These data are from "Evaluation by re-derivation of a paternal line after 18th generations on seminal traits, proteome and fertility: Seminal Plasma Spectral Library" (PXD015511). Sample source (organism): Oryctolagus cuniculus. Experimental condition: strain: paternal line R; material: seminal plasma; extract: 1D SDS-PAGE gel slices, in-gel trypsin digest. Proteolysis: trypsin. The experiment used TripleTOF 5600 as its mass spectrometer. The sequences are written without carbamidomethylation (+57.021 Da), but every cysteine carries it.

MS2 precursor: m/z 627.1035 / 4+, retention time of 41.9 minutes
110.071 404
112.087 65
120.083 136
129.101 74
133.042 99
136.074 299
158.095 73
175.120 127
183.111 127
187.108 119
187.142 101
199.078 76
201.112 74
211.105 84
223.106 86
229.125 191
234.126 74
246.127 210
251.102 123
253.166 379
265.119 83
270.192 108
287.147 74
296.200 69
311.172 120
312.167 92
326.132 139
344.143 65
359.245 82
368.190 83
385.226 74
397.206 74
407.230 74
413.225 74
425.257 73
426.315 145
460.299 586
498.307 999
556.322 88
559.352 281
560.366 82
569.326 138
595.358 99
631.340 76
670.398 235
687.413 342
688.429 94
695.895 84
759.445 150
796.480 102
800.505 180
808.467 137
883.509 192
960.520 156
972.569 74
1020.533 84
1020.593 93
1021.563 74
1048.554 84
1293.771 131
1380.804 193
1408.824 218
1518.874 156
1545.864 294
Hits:
1. LRIDPVNFRPLSHCLQVTLAR	99%
Molecular formula: C111H185N35O29S; Calculated mass: 2504.3798 Da; Mass error: +2.0 ppm; Intensity explained: 50%; Stretches of unproven order: L1-R2, I3-D4, V6-N7, F8-R9, P10-S12, V17-T18, L19-A20
Explained peaks: imm. H at 110.071, imm. R-NH3 at 112.087, imm. F at 120.083, imm. C(cam) at 133.042, y1-NH3 at 158.095, y1 at 175.120, b2-NH3 at 253.166, b2 at 270.192, int(PVN) at 311.172, y3 at 359.245, b4 at 498.307, b9^2 at 556.322, y5 at 559.352, b5 at 595.358, y6-NH3 at 670.398, y6 at 687.413, b12-H2O^2 at 695.895, y7 at 800.505, b7 at 808.467, y8 at 960.520, a12 at 1380.804, b12 at 1408.824, b13 at 1545.864